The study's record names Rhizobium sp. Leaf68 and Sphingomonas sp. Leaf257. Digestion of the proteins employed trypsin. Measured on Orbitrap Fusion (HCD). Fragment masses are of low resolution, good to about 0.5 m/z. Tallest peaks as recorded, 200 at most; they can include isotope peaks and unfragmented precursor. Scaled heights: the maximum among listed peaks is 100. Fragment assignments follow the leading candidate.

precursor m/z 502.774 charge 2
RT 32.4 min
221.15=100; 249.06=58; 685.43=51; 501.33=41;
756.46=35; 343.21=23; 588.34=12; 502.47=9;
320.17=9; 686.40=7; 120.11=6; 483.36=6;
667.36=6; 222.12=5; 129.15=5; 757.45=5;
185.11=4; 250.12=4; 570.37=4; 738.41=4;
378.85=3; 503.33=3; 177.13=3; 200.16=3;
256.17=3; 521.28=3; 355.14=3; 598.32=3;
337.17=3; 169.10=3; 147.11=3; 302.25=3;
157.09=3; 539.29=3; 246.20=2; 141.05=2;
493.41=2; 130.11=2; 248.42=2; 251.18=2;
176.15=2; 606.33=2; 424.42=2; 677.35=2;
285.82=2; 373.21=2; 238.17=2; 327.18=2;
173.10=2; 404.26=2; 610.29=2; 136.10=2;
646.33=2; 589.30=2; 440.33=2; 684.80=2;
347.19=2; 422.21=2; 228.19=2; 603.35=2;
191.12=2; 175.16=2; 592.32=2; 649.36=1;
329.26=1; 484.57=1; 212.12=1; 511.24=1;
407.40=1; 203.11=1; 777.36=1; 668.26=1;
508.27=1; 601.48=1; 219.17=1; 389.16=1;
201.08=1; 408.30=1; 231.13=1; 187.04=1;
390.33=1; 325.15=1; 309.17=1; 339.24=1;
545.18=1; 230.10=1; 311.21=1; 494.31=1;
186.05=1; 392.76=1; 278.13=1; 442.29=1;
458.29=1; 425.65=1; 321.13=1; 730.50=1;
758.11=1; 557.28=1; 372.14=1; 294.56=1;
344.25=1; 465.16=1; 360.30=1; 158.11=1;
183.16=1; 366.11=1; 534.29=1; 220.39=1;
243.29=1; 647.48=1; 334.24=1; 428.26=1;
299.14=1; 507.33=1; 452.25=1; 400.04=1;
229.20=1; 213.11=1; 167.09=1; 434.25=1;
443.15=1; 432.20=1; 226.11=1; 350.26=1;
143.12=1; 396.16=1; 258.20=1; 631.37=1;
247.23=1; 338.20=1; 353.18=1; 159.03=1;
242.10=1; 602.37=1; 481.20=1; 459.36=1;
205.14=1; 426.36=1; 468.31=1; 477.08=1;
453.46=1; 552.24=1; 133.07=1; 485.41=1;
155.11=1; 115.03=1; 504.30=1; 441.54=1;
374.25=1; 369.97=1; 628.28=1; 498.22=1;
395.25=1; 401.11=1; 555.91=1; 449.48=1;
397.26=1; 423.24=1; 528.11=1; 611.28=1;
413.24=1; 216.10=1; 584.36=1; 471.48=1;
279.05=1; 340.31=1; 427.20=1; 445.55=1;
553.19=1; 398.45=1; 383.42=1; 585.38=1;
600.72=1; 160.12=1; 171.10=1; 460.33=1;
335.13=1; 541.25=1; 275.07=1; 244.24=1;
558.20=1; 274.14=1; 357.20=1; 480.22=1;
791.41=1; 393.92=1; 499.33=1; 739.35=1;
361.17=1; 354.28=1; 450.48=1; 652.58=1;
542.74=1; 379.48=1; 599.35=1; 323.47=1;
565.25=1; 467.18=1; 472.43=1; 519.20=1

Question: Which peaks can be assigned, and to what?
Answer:
120.11: imm F
129.15: y1-H2O
147.11: y1
221.15: a2
246.20: y2
249.06: b2
302.25: b3-H2O
320.17: b3
343.21: y7^2+
483.36: y5-H2O
570.37: y6-H2O
588.34: y6
589.30: y6 13C
667.36: y7-H2O
668.26: y7-H2O 13C
685.43: y7
686.40: y7 13C
738.41: y8-H2O
739.35: y8-H2O 13C
756.46: y8
757.45: y8 13C

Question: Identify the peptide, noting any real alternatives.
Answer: {"TFAPSPGTVK": "99%"}

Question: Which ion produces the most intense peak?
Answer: m/z 221.15 = a2; the first 2 residues (TF), charge 1+, minus CO.

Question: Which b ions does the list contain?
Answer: b2 and b3.

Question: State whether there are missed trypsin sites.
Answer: No missed cleavages.